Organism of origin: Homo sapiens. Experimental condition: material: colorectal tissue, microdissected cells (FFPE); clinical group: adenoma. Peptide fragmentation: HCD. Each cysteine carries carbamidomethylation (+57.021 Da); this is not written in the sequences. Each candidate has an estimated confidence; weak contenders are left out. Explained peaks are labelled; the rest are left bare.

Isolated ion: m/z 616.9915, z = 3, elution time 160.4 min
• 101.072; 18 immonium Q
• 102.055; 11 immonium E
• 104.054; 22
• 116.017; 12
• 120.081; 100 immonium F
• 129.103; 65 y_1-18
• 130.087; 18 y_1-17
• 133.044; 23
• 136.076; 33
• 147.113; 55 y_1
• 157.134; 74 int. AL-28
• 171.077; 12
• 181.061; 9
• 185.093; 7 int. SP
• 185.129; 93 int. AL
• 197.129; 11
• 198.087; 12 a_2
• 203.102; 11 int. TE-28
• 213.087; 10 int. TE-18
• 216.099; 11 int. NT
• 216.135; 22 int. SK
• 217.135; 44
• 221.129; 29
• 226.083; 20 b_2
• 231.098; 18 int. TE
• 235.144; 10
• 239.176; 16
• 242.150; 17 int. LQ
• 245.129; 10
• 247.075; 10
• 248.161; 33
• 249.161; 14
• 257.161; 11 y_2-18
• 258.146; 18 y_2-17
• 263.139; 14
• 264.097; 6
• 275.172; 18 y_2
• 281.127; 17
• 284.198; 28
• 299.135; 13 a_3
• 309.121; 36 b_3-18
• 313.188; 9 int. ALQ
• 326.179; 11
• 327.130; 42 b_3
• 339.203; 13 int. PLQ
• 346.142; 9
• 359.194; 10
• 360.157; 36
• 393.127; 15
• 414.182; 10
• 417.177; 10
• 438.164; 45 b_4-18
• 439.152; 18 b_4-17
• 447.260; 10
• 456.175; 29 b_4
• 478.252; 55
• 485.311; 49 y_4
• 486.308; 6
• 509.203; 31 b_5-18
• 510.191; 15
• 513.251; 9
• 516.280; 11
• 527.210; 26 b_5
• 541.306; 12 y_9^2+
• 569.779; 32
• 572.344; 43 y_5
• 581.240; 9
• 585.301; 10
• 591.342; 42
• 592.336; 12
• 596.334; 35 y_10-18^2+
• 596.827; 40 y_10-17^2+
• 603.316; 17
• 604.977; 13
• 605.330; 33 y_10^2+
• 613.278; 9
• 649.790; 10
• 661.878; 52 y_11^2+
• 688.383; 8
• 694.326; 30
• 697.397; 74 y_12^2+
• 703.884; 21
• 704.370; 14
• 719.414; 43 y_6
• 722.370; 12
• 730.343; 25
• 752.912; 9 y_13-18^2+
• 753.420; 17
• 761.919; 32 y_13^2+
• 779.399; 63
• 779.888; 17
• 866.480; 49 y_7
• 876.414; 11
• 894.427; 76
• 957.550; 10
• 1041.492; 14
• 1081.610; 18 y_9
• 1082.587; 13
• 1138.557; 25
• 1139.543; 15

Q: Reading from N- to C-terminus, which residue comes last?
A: Lysine, i.e. K.

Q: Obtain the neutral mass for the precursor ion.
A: The expression (m/z − 1.00728) × 3 evaluates to 1847.953 Da.

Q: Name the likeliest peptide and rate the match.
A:
1. (-17.03)-QNTEALQSKFFSPLQK (confidence 0.99)

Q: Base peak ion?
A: The signal at m/z 120.081 corresponds to immonium F, namely the immonium ion of phenylalanine.

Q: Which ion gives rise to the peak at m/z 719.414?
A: Ion y_6 is the peak at m/z 719.414: the last 6 residues (FSPLQK), charge 1+.

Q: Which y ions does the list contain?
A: y1, y2, y4, y5, y6, y7, y9, y10, y11, y12 and y13.